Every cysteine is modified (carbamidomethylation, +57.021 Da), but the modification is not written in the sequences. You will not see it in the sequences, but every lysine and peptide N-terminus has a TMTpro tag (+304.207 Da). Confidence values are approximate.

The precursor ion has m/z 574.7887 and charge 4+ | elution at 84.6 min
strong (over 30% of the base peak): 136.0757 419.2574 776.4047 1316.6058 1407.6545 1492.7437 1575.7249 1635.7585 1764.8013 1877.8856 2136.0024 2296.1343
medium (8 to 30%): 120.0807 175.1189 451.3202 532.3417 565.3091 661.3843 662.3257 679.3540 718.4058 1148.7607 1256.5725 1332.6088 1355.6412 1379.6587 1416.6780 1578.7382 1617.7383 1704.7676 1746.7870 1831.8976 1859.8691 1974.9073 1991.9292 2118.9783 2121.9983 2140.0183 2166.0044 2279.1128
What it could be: no confident match
Neutral mass: 2295.126 Da

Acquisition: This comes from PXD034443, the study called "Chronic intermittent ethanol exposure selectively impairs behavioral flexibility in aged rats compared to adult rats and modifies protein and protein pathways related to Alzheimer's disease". The biological material was derived from Rattus norvegicus. Sample details: material: hippocampus; time: aged (70 weeks old at start); tmt mix: ethanol gavage and water gavage rats; fraction: 8. Protease for the digest: trypsin. The instrument was Q Exactive HF.